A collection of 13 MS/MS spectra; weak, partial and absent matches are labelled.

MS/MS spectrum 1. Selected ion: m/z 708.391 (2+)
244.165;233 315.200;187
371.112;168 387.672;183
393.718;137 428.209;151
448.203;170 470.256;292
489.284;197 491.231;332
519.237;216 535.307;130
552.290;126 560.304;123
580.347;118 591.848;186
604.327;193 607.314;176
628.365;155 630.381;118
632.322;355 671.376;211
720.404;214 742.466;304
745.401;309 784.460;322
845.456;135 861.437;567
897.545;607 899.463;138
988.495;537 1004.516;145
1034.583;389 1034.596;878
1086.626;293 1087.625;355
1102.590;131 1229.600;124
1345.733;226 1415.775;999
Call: AYFHLLNQ(deam)IAPK, probability 60% / AYFHLLN(deam)QIAPK, probability 35%
Same sequence; the site is what is uncertain.
Observed mass: 1414.767 Da
Fragment assignments (top candidate):
244.165;233 [y2] 315.200;187 [?]
371.112;168 [?] 387.672;183 [?]
393.718;137 [?] 428.209;151 [?]
448.203;170 [int(YFH)] 470.256;292 [?]
489.284;197 [?] 491.231;332 [?]
519.237;216 [b4] 535.307;130 [?]
552.290;126 [?] 560.304;123 [?]
580.347;118 [?] 591.848;186 [?]
604.327;193 [a5] 607.314;176 [?]
628.365;155 [?] 630.381;118 [?]
632.322;355 [b5] 671.376;211 [y6]
720.404;214 [?] 742.466;304 [?]
745.401;309 [b6] 784.460;322 [y7]
845.456;135 [?] 861.437;567 [?]
897.545;607 [y8] 899.463;138 [?]
988.495;537 [b8] 1004.516;145 [?]
1034.583;389 [?] 1034.596;878 [y9]
1086.626;293 [?] 1087.625;355 [?]
1102.590;131 [?] 1229.600;124 [?]
1345.733;226 [?] 1415.775;999 [parent]

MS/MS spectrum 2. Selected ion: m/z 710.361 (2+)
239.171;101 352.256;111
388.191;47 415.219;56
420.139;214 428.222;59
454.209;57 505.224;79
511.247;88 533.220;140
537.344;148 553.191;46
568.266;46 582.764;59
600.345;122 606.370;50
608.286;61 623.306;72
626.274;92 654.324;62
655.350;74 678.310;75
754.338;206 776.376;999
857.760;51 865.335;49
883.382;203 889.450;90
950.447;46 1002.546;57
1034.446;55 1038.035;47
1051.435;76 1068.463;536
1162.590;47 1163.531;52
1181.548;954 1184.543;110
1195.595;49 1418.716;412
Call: (+26)-IVLGQEQDSYGGK, probability 85%
Observed mass: 1418.707 Da | Order not fixed by the main ion series: I1-V2, G4-Q5, S9-K13
Fragment assignments:
239.171;101 [?] 352.256;111 [b3]
388.191;47 [?] 415.219;56 [?]
420.139;214 [?] 428.222;59 [?]
454.209;57 [?] 505.224;79 [?]
511.247;88 [y5] 533.220;140 [?]
537.344;148 [b5] 553.191;46 [?]
568.266;46 [?] 582.764;59 [y11-NH3++]
600.345;122 [?] 606.370;50 [?]
608.286;61 [?] 623.306;72 [?]
626.274;92 [y6] 654.324;62 [?]
655.350;74 [?] 678.310;75 [?]
754.338;206 [y7] 776.376;999 [?]
857.760;51 [?] 865.335;49 [?]
883.382;203 [y8] 889.450;90 [?]
950.447;46 [?] 1002.546;57 [?]
1034.446;55 [?] 1038.035;47 [?]
1051.435;76 [y10-NH3] 1068.463;536 [y10]
1162.590;47 [?] 1163.531;52 [y11-H2O]
1181.548;954 [y11] 1184.543;110 [?]
1195.595;49 [?] 1418.716;412 [?]

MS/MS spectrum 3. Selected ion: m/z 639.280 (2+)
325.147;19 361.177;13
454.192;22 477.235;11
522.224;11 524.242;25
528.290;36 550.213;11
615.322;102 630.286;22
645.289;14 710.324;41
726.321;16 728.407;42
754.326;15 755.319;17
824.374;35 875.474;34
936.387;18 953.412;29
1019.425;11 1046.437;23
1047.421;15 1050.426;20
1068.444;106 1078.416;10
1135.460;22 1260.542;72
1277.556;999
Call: QVD(-h2o)ENWYEGR, probability 65%
Observed mass: 1276.545 Da
Fragment assignments:
325.147;19 [b3] 361.177;13 [y3]
454.192;22 [b4] 477.235;11 [?]
522.224;11 [?] 524.242;25 [y4]
528.290;36 [?] 550.213;11 [?]
615.322;102 [?] 630.286;22 [parent-H2O++]
645.289;14 [?] 710.324;41 [y5]
726.321;16 [a6] 728.407;42 [?]
754.326;15 [b6] 755.319;17 [?]
824.374;35 [y6] 875.474;34 [?]
936.387;18 [y7-NH3] 953.412;29 [y7]
1019.425;11 [?] 1046.437;23 [b8]
1047.421;15 [?] 1050.426;20 [y8]
1068.444;106 [?] 1078.416;10 [?]
1135.460;22 [?] 1260.542;72 [?]
1277.556;999 [parent]

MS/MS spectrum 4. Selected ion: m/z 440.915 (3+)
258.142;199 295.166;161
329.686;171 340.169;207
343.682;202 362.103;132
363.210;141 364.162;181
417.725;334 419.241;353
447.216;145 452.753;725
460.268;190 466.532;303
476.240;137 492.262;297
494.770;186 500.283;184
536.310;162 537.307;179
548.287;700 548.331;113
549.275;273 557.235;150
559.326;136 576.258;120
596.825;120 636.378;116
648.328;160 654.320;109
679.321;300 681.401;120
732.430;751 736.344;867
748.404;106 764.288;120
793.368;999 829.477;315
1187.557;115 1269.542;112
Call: (+26)-EAHKPPVFIEK, probability 75%
Observed mass: 1319.723 Da
Fragment assignments:
258.142;199 [y2-H2O] 295.166;161 [?]
329.686;171 [?] 340.169;207 [?]
343.682;202 [b6++] 362.103;132 [?]
363.210;141 [?] 364.162;181 [b3]
417.725;334 [?] 419.241;353 [?]
447.216;145 [?] 452.753;725 [?]
460.268;190 [int(HKPP)] 466.532;303 [?]
476.240;137 [?] 492.262;297 [b4]
494.770;186 [?] 500.283;184 [?]
536.310;162 [y4] 537.307;179 [?]
548.287;700 [?] 548.331;113 [?]
549.275;273 [?] 557.235;150 [?]
559.326;136 [?] 576.258;120 [?]
596.825;120 [?] 636.378;116 [?]
648.328;160 [?] 654.320;109 [?]
679.321;300 [?] 681.401;120 [?]
732.430;751 [y6] 736.344;867 [?]
748.404;106 [?] 764.288;120 [?]
793.368;999 [?] 829.477;315 [y7]
1187.557;115 [?] 1269.542;112 [?]

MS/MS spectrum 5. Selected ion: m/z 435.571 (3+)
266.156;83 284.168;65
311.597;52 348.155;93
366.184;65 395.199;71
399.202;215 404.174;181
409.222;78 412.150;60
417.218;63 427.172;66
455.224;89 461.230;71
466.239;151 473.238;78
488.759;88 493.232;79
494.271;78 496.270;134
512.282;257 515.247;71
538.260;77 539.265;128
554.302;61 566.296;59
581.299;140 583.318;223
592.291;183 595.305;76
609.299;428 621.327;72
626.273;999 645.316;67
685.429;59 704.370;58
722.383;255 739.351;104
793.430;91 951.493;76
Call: ALEHSALAIN(deam)HK, probability 90%
Observed mass: 1303.691 Da | Order not fixed by the main ion series: A1-E3, H4-S5, H11-K12
Fragment assignments:
266.156;83 [?] 284.168;65 [y2]
311.597;52 [?] 348.155;93 [?]
366.184;65 [?] 395.199;71 [?]
399.202;215 [y3] 404.174;181 [?]
409.222;78 [int(HSAL)] 412.150;60 [?]
417.218;63 [?] 427.172;66 [?]
455.224;89 [?] 461.230;71 [?]
466.239;151 [?] 473.238;78 [?]
488.759;88 [?] 493.232;79 [?]
494.271;78 [y4-H2O] 496.270;134 [y9++]
512.282;257 [y4] 515.247;71 [?]
538.260;77 [b5] 539.265;128 [?]
554.302;61 [?] 566.296;59 [y5-NH3]
581.299;140 [?] 583.318;223 [y5]
592.291;183 [?] 595.305;76 [?]
609.299;428 [b6] 621.327;72 [?]
626.273;999 [?] 645.316;67 [?]
685.429;59 [?] 704.370;58 [b7-H2O]
722.383;255 [b7] 739.351;104 [?]
793.430;91 [b8] 951.493;76 [?]

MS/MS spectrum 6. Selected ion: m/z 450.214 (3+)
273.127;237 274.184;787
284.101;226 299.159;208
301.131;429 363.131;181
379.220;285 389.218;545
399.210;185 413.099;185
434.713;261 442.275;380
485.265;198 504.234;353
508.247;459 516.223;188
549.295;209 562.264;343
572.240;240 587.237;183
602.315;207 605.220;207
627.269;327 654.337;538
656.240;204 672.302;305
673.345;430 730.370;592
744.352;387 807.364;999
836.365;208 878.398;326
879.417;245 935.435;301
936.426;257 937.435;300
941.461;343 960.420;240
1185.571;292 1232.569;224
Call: YHLGAYT(-h2o)GDDVR, probability 70% / YHLGAYTGD(-h2o)DVR, probability 15%
Same sequence; the site is what is uncertain.
Observed mass: 1347.620 Da
Fragment assignments (top candidate):
273.127;237 [?] 274.184;787 [y2]
284.101;226 [?] 299.159;208 [?]
301.131;429 [b2] 363.131;181 [?]
379.220;285 [?] 389.218;545 [y3]
399.210;185 [?] 413.099;185 [?]
434.713;261 [?] 442.275;380 [?]
485.265;198 [?] 504.234;353 [y4]
508.247;459 [?] 516.223;188 [?]
549.295;209 [?] 562.264;343 [?]
572.240;240 [?] 587.237;183 [?]
602.315;207 [?] 605.220;207 [?]
627.269;327 [y6-NH3] 654.337;538 [?]
656.240;204 [?] 672.302;305 [?]
673.345;430 [?] 730.370;592 [?]
744.352;387 [?] 807.364;999 [y7]
836.365;208 [?] 878.398;326 [y8]
879.417;245 [?] 935.435;301 [y9]
936.426;257 [?] 937.435;300 [?]
941.461;343 [?] 960.420;240 [b9]
1185.571;292 [y11] 1232.569;224 [?]

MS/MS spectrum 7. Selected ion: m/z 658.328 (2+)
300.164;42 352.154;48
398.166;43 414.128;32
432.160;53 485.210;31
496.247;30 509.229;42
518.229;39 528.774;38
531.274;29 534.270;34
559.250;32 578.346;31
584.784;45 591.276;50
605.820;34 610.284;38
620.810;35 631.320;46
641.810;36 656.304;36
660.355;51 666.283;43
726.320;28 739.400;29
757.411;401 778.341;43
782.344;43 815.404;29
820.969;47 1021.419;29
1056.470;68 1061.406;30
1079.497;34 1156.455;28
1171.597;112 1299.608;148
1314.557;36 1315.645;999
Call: SGN(deam)GNKPPSTDLK, probability 65% / SGNGN(deam)KPPSTDLK, probability 10%
Same sequence; the site is what is uncertain.
Observed mass: 1314.641 Da
Fragment assignments (top candidate):
300.164;42 [?] 352.154;48 [?]
398.166;43 [?] 414.128;32 [b5-NH3]
432.160;53 [?] 485.210;31 [?]
496.247;30 [?] 509.229;42 [?]
518.229;39 [?] 528.774;38 [?]
531.274;29 [?] 534.270;34 [?]
559.250;32 [b6] 578.346;31 [?]
584.784;45 [?] 591.276;50 [?]
605.820;34 [?] 610.284;38 [?]
620.810;35 [?] 631.320;46 [?]
641.810;36 [?] 656.304;36 [b7]
660.355;51 [y6] 666.283;43 [?]
726.320;28 [?] 739.400;29 [y7-H2O]
757.411;401 [y7] 778.341;43 [?]
782.344;43 [?] 815.404;29 [?]
820.969;47 [?] 1021.419;29 [?]
1056.470;68 [b11] 1061.406;30 [?]
1079.497;34 [?] 1156.455;28 [?]
1171.597;112 [y11] 1299.608;148 [?]
1314.557;36 [?] 1315.645;999 [?]

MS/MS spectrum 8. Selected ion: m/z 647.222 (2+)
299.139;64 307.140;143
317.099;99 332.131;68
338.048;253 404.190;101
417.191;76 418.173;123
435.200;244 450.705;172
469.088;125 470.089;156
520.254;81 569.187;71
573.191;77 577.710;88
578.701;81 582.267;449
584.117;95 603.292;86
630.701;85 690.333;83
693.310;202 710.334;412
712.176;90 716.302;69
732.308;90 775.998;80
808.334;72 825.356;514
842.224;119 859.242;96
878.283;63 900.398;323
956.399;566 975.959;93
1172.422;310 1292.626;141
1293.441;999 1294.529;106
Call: C(cys)DMDQFQC(cam)K, probability 85%
Observed mass: 1292.429 Da | Order not fixed by the main ion series: C1-D2, C8-K9
Fragment assignments:
299.139;64 [?] 307.140;143 [y2]
317.099;99 [?] 332.131;68 [?]
338.048;253 [b2] 404.190;101 [int(QFQ)]
417.191;76 [y3-H2O] 418.173;123 [y3-NH3]
435.200;244 [y3] 450.705;172 [?]
469.088;125 [b3] 470.089;156 [?]
520.254;81 [?] 569.187;71 [?]
573.191;77 [?] 577.710;88 [?]
578.701;81 [?] 582.267;449 [y4]
584.117;95 [b4] 603.292;86 [?]
630.701;85 [?] 690.333;83 [?]
693.310;202 [y5-NH3] 710.334;412 [y5]
712.176;90 [b5] 716.302;69 [?]
732.308;90 [?] 775.998;80 [?]
808.334;72 [y6-NH3] 825.356;514 [y6]
842.224;119 [b6-NH3] 859.242;96 [b6]
878.283;63 [?] 900.398;323 [?]
956.399;566 [y7] 975.959;93 [?]
1172.422;310 [?] 1292.626;141 [?]
1293.441;999 [parent] 1294.529;106 [?]

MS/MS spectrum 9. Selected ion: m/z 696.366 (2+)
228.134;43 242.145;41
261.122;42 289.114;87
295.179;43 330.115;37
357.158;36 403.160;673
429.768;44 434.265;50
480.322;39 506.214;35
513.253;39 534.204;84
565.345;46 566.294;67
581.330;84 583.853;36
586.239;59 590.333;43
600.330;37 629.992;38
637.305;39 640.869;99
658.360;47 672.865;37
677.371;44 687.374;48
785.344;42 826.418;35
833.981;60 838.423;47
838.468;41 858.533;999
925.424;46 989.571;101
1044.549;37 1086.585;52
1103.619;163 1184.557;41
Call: (+26)-DFNMPLTISSLK, probability 40%
Observed mass: 1390.717 Da
Fragment assignments:
228.134;43 [?] 242.145;41 [?]
261.122;42 [a2] 289.114;87 [b2]
295.179;43 [?] 330.115;37 [?]
357.158;36 [?] 403.160;673 [b3]
429.768;44 [y8++] 434.265;50 [y4]
480.322;39 [?] 506.214;35 [?]
513.253;39 [?] 534.204;84 [b4]
565.345;46 [?] 566.294;67 [?]
581.330;84 [?] 583.853;36 [?]
586.239;59 [?] 590.333;43 [?]
600.330;37 [?] 629.992;38 [?]
637.305;39 [?] 640.869;99 [?]
658.360;47 [?] 672.865;37 [?]
677.371;44 [?] 687.374;48 [parent-H2O++]
785.344;42 [?] 826.418;35 [?]
833.981;60 [?] 838.423;47 [?]
838.468;41 [?] 858.533;999 [y8]
925.424;46 [?] 989.571;101 [y9]
1044.549;37 [?] 1086.585;52 [y10-NH3]
1103.619;163 [y10] 1184.557;41 [?]

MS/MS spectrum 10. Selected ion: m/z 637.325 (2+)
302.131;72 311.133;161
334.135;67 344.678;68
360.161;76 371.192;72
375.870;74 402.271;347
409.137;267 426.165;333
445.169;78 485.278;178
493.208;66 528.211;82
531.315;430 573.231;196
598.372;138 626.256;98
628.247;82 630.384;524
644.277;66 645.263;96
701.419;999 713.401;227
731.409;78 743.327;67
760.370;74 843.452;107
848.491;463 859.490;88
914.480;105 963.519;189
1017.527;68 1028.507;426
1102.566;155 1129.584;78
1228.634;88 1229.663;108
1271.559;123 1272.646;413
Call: (pyro)-EQADFAVEALAK, probability 75%
Observed mass: 1272.635 Da
Fragment assignments:
302.131;72 [?] 311.133;161 [b3]
334.135;67 [?] 344.678;68 [?]
360.161;76 [?] 371.192;72 [int(AVEA)]
375.870;74 [?] 402.271;347 [y4]
409.137;267 [b4-NH3] 426.165;333 [b4]
445.169;78 [?] 485.278;178 [?]
493.208;66 [?] 528.211;82 [?]
531.315;430 [y5] 573.231;196 [b5]
598.372;138 [?] 626.256;98 [b6-H2O]
628.247;82 [?] 630.384;524 [y6]
644.277;66 [b6] 645.263;96 [?]
701.419;999 [y7] 713.401;227 [?]
731.409;78 [?] 743.327;67 [b7]
760.370;74 [?] 843.452;107 [?]
848.491;463 [y8] 859.490;88 [?]
914.480;105 [?] 963.519;189 [y9]
1017.527;68 [y10-NH3] 1028.507;426 [?]
1102.566;155 [?] 1129.584;78 [?]
1228.634;88 [?] 1229.663;108 [?]
1271.559;123 [?] 1272.646;413 [?]

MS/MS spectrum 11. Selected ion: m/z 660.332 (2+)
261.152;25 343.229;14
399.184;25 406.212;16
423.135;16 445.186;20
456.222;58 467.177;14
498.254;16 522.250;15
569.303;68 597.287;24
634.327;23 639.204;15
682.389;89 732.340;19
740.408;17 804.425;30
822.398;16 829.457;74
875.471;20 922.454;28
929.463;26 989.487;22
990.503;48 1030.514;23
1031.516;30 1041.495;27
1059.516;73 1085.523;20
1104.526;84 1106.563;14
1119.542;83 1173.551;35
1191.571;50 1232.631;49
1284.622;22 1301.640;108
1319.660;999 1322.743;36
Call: SLEDLQLTHNK plus a sodium ion in place of a proton (+21.982 Da), site not determined, probability 90%
Observed mass: 1318.649 Da
Fragment assignments:
261.152;25 [?] 343.229;14 [?]
399.184;25 [?] 406.212;16 [?]
423.135;16 [?] 445.186;20 [?]
456.222;58 [?] 467.177;14 [b4]
498.254;16 [?] 522.250;15 [?]
569.303;68 [?] 597.287;24 [?]
634.327;23 [?] 639.204;15 [?]
682.389;89 [?] 732.340;19 [?]
740.408;17 [y6] 804.425;30 [?]
822.398;16 [?] 829.457;74 [?]
875.471;20 [?] 922.454;28 [b8]
929.463;26 [?] 989.487;22 [?]
990.503;48 [y8] 1030.514;23 [?]
1031.516;30 [a9] 1041.495;27 [b9-H2O]
1059.516;73 [b9] 1085.523;20 [?]
1104.526;84 [?] 1106.563;14 [?]
1119.542;83 [y9] 1173.551;35 [b10]
1191.571;50 [?] 1232.631;49 [y10]
1284.622;22 [?] 1301.640;108 [?]
1319.660;999 [parent] 1322.743;36 [?]

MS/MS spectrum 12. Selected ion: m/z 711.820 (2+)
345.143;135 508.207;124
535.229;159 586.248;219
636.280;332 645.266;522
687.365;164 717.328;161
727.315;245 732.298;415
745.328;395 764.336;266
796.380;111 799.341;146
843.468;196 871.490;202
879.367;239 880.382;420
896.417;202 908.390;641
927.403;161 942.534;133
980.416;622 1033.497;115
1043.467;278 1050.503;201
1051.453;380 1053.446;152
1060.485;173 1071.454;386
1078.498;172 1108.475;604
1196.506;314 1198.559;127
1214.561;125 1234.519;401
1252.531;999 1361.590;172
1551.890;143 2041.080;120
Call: AVGSGATFSHYYY, probability 99%
Observed mass: 1421.625 Da | Order not fixed by the main ion series: A1-V2, G3-S4
Fragment assignments:
345.143;135 [y2] 508.207;124 [y3]
535.229;159 [int(FSHY)] 586.248;219 [?]
636.280;332 [?] 645.266;522 [y4]
687.365;164 [?] 717.328;161 [?]
727.315;245 [?] 732.298;415 [y5]
745.328;395 [?] 764.336;266 [?]
796.380;111 [?] 799.341;146 [?]
843.468;196 [?] 871.490;202 [?]
879.367;239 [y6] 880.382;420 [?]
896.417;202 [?] 908.390;641 [?]
927.403;161 [?] 942.534;133 [?]
980.416;622 [y7] 1033.497;115 [?]
1043.467;278 [?] 1050.503;201 [a11]
1051.453;380 [y8] 1053.446;152 [?]
1060.485;173 [b11-H2O] 1071.454;386 [?]
1078.498;172 [b11] 1108.475;604 [y9]
1196.506;314 [?] 1198.559;127 [?]
1214.561;125 [?] 1234.519;401 [y11-H2O]
1252.531;999 [y11] 1361.590;172 [?]
1551.890;143 [?] 2041.080;120 [?]

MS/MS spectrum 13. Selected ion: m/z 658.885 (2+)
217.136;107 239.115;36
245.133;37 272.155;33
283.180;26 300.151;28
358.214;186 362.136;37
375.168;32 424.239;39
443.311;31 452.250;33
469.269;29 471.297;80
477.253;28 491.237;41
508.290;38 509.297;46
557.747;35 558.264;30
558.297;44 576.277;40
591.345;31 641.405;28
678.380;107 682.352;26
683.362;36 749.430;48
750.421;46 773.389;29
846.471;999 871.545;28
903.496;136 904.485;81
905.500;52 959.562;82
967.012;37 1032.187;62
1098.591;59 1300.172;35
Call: none found
Observed mass: 1315.755 Da

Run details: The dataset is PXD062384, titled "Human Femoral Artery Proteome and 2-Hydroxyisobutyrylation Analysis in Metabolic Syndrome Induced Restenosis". Origin (species): Homo sapiens. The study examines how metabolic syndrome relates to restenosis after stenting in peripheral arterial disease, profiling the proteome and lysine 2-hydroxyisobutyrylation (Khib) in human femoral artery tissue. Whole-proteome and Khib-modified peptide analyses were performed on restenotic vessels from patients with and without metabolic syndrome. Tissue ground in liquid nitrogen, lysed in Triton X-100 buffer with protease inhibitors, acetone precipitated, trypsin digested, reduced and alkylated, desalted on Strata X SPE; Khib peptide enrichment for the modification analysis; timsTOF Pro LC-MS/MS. Digestion protease: trypsin. These spectra were measured on timsTOF Pro. Where isotope peaks gave a fragment's charge, it was converted to its singly charged m/z.